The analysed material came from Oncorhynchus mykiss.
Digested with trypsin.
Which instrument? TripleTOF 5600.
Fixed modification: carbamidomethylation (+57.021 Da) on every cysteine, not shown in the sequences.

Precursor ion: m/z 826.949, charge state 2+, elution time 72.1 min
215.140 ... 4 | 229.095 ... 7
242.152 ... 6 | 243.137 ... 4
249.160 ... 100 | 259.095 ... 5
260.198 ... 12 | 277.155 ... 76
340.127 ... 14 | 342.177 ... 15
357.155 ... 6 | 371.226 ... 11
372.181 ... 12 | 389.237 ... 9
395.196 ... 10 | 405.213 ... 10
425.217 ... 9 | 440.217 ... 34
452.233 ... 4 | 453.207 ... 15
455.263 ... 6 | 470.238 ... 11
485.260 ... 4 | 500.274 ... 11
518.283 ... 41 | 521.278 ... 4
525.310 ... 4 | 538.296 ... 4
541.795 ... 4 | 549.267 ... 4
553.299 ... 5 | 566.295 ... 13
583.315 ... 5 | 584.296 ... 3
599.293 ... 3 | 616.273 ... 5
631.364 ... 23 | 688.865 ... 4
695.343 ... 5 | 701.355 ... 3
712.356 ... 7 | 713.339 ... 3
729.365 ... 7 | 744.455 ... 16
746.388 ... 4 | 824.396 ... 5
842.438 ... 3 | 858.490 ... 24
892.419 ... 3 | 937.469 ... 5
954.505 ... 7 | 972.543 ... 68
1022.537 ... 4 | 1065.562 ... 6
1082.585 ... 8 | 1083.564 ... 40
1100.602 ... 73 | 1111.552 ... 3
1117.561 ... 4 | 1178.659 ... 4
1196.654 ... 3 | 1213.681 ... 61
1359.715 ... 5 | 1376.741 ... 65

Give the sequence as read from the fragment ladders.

With a charge of 2+, the precursor at m/z 826.949 amounts to 1651.883 Da as a neutral molecule.

Series: y; read from: C-terminus; start: water plus a proton (19.018):
y2 260.198: +241.180 = a gap, perhaps K + L/I
y3 389.237: +129.039 = E
y4 518.283: +129.046 = E
y5 631.364: +113.081 = L/I
y6 744.455: +113.091 = L/I
y7 858.490: +114.035 = N
y8 972.543: +114.053 = N
y9 1100.602: +128.059 = Q
y10 1213.681: +113.079 = L/I
y11 1376.741: +163.060 = Y
Remainder from the last y ion to MH+: 276.15 = a gap, perhaps L/I + Y

For the b series, read from the N-terminus and start from a proton (1.007):
b2 277.155: +276.148 = a gap, perhaps L/I + Y
b3 440.217: +163.062 = Y
b4 553.299: +113.082 = L/I
b 1022.537: +469.238 = unidentified residues

Reading, N- to C-terminus: <gap 276.148>YLQNNLLEE<gap 241.180> (unresolved stretches are given as masses). Read L as L or I.

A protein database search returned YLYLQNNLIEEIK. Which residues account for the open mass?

276.148: YL, 276.147 by calculation
241.180: IK, 241.179 by calculation
Its calculated mass is 1651.882 Da, and the precursor gives 1651.883.

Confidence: very strong, 99%
Peak annotations:
ion	m/z
NN internal	229.095
LQ internal	242.152
a2	249.160
EE internal	259.095
y2	260.198
b2	277.155
NNL internal	342.177
QNN internal	357.155
y3-H2O	371.226
y3	389.237
YLQ internal	405.213
b3	440.217
NNLI internal	455.263
LQNN internal	470.238
LIEE internal	485.260
y4-H2O	500.274
y4	518.283
a4	525.310
y9-H2O^2	541.795
b4	553.299
y5	631.364
y11^2	688.865
y6	744.455
y7	858.490
b7-NH3	892.419
y8	972.543
b8	1022.537
y9-H2O	1082.585
y9-NH3	1083.564
y9	1100.602
y10-NH3	1196.654
y10	1213.681
y11-NH3	1359.715
y11	1376.741